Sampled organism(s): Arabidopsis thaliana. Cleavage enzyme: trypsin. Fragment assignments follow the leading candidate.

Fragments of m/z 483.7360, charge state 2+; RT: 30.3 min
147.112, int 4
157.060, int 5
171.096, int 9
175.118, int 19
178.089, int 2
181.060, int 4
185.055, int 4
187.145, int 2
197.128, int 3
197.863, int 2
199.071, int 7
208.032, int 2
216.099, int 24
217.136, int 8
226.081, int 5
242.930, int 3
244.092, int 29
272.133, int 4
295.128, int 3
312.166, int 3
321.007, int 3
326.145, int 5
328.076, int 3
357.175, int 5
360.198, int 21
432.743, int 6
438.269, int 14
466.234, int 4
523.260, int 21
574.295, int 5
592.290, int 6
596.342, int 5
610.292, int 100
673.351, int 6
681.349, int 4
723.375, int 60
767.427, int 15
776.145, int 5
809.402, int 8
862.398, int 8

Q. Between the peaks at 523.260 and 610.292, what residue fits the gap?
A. Between the peaks lies a gap of 87.032, matching serine (S), for which the residue mass is 87.032.

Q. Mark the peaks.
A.
m/z 175.118: y1 +R
m/z 360.198: y3 +GQ
m/z 523.260: y4 +Y
m/z 610.292: y5 +S
m/z 723.375: y6 +I
m/z 244.092: b2 +NE
m/z 357.175: b3 +I
m/z 226.081: b2-H2O
m/z 216.099: a2

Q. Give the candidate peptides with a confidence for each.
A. NEISYGQR
P(correct): 0.99
Alternative assignments: none

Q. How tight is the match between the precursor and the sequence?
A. The error is +0.8 ppm, given a calculated m/z of 483.7356.

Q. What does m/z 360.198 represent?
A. The peak at m/z 360.198 is the ion y3, which here means the last 3 residues (GQR), charge 1+.

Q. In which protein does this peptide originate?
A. FIP1[V]-like protein (FIPS5, F4KDH9), residues 801 to 808 (other genes whose proteins hold it: 4).

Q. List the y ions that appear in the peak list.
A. y1, y3, y4, y5 and y6.